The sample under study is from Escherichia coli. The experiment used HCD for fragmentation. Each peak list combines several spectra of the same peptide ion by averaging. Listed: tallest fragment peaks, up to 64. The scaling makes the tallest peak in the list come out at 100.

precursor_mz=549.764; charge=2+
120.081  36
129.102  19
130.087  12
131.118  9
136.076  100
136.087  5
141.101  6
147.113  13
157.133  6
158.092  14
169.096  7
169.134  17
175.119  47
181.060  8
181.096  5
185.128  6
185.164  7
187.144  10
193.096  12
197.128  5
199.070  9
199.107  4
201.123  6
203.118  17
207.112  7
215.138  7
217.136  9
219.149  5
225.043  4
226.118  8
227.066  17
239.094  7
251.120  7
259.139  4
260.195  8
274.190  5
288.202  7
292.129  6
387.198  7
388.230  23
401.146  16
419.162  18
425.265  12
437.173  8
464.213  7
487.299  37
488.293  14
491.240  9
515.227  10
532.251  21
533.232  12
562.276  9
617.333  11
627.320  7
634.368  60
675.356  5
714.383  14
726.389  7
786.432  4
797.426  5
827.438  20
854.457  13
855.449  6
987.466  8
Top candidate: EDGYFVNVR [high, 99%]
Modifications: none; Bonds covered: 7 of 8; Residues the ladder does not order: E1-D2
Assigned peaks:
120.081: imm. F
136.076: imm. Y
158.092: y1-NH3
175.119: y1
227.066: b2-H2O
274.190: y2
388.230: y3
487.299: y4
488.293: y4 isotope
634.368: y5
797.426: y6
854.457: y7
855.449: y7 isotope